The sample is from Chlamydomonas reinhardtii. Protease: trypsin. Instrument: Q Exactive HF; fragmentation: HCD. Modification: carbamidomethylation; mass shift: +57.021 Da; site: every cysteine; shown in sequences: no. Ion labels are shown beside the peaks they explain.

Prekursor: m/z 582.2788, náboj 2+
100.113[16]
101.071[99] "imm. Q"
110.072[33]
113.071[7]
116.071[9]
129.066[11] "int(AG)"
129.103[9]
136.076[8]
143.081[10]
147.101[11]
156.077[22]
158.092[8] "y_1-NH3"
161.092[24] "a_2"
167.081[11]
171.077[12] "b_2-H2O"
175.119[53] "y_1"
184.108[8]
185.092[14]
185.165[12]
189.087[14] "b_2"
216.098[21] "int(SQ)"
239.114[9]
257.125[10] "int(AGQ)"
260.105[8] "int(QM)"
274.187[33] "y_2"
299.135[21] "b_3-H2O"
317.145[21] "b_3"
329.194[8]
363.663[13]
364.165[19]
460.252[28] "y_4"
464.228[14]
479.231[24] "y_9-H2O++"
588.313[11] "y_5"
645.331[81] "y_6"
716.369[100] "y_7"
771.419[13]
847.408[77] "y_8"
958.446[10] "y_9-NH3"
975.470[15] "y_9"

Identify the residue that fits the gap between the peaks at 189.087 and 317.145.
A difference of 128.058 is observed; it matches glutamine (Q), residue mass 128.059.

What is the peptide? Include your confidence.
{"TSQMAGQGEVR": "99%"}

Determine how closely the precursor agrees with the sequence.
The theoretical m/z is 582.2773, which gives an error of +2.6 ppm.

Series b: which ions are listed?
b2 and b3.